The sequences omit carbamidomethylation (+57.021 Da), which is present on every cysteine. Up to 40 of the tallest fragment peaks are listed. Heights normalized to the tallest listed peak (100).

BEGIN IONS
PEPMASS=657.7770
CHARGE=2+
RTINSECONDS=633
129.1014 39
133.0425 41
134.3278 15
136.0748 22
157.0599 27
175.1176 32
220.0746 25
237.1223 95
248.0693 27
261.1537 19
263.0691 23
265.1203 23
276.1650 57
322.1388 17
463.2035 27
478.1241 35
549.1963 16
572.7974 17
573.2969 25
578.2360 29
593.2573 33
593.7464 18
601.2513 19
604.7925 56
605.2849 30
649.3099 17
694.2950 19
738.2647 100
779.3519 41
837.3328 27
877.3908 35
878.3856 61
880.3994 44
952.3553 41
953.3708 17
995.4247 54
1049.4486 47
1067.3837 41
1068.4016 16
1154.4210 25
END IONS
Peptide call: ATM[Oxidation]DTSVDSDTR - very strong
Modifications: oxidation on M3; Formula: C49H83N15O25S; Monoisotopic mass: 1313.5405 Da; Precursor mass error: -0.8 ppm; Cleavages seen: 7 of 11; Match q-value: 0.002; Order taken from the database: A1-M3, S6-V7, S9-D10
Assigned peaks: 175.12 [y_1] | 276.17 [y_2] | 593.26 [y_5] | 779.35 [y_7] | 837.33 [b_8] | 880.40 [y_8] | 995.42 [y_9]

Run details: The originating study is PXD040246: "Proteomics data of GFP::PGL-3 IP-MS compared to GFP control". Taxon: Caenorhabditis elegans. Recorded for this sample: material: embryos; treatment: heat stress (26 °C); extract: GFP-Trap immunoprecipitation. The enzyme used for digestion was trypsin. Precursors were fragmented using HCD; instrument: Orbitrap Exploris 480.